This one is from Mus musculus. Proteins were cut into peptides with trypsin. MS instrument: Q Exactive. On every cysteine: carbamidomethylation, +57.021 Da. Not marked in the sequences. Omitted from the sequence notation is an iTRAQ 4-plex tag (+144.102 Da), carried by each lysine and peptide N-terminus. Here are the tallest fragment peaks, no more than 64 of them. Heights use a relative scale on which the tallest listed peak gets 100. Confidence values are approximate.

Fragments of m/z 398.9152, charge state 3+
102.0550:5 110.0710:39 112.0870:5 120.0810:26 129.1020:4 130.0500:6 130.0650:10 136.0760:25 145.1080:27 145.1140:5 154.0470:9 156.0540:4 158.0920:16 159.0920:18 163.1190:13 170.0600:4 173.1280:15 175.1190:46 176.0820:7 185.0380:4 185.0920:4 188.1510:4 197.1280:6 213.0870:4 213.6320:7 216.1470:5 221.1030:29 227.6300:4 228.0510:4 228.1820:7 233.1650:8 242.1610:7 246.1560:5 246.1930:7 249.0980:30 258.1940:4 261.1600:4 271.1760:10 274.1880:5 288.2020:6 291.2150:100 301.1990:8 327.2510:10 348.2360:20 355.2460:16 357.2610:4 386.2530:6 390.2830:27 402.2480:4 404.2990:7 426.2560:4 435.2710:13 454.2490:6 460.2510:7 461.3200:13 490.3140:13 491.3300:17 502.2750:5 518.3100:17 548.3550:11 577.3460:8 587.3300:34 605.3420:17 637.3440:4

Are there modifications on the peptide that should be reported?
No, none.

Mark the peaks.
291.2150 is y1 +K, 390.2830 is y2 +V, 491.3300 is y3 +T, 242.1610 is b1 +P, 355.2460 is b2 +L, 518.3100 is b3 +Y, 605.3420 is b4 +S, 274.1880 is y1-NH3, 587.3300 is b4-H2O, 327.2510 is a2, 490.3140 is a3, 577.3460 is a4, 136.0760 is imm Y, 145.1080 is tag ion

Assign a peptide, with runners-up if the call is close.
PLYSVTVK
Estimated confidence: firm, 99%